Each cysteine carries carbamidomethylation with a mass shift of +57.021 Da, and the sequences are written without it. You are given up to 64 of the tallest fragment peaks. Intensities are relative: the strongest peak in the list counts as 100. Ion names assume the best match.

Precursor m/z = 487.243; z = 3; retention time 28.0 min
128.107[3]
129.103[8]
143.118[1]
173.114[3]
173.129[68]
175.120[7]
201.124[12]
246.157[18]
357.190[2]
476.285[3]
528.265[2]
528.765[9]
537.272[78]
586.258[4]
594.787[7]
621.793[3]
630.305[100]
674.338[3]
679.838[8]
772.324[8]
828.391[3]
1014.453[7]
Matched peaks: [(175.120, "y1 +R"), (246.157, "y2 +A"), (537.272, "y9^2+"), (594.787, "y10^2+ +D"), (630.305, "y11^2+ +A"), (679.838, "y12^2+ +V"), (201.124, "b2 +TV"), (357.190, "y3-H2O"), (528.265, "y9-H2O^2+"), (528.765, "y9-NH3^2+"), (621.793, "y11-NH3^2+"), (173.129, "a2")]
Putative peptide: TVADQRDADLEAR (0.99)
Calculated mass: 1458.7063 Da
Matched intensity: 88%
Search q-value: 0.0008
Precursor neutral mass: 1458.707 Da

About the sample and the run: The peptides come from proteins digested with trypsin. Acquisition: HCD on Q Exactive.